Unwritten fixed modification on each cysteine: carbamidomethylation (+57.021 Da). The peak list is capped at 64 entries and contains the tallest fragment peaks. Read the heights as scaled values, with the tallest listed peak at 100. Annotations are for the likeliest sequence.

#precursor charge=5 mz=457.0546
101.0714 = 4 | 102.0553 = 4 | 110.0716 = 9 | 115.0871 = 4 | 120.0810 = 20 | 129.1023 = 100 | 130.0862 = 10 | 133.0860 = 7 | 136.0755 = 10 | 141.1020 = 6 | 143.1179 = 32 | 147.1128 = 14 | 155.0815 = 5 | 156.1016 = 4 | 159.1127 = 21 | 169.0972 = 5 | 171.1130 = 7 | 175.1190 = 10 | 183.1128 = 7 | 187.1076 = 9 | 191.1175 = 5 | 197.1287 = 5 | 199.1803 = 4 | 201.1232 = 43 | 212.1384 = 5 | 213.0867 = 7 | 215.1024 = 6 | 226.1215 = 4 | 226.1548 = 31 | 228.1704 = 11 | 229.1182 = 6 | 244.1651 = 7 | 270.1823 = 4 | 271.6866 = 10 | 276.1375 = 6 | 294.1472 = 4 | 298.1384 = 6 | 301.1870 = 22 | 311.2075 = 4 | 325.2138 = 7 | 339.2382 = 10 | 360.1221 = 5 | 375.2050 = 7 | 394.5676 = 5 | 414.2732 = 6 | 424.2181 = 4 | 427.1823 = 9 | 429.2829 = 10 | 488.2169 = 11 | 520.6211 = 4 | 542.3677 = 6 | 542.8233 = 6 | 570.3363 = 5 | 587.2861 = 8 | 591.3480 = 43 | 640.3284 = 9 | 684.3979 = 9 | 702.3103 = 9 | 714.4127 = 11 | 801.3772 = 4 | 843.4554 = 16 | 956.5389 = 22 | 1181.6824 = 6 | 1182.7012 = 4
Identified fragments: 102.0553 (imm. E), 129.1023 (y1-H2O+), 130.0862 (y1-NH3+), 147.1128 (y1+), 226.1548 (y2-H2O+), 228.1704 (b2+), 244.1651 (y2+), 271.6866 (y5++), 294.1472 (b5++), 301.1870 (y3+), 311.2075 (b3-CH4SO+), 339.2382 (internal-PKI), 360.1221 (internal-M[+15.9949]PD), 375.2050 (b3+), 394.5676 (y11+++), 427.1823 (internal-PDVD), 429.2829 (y4+), 488.2169 (internal-KM[+15.9949]PD), 542.3677 (y5+), 542.8233 (y10++), 587.2861 (b5+), 591.3480 (y11++), 640.3284 (internal-PKIEGD), 684.3979 (y13++), 714.4127 (y7+), 801.3772 (b7+), 843.4554 (y8+), 956.5389 (y9+), 1181.6824 (y11+)
Call: VKM[+15.9949]PDVDISVPKIEGDLKGPK
Assignment confidence: 99%
Modifications: oxidation on M3
Mass error: -1.4 ppm
Protein's organism: Homo sapiens

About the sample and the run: Biological source: Homo sapiens. Recorded for this sample: material: peripheral blood mononuclear cells; treatment: inflammatory stimulation plus dexamethasone; extract: nuclear proteins; method: Q Exactive LC-MS/MS. Proteins were subjected to digestion with trypsin. Precursor fragmentation: HCD.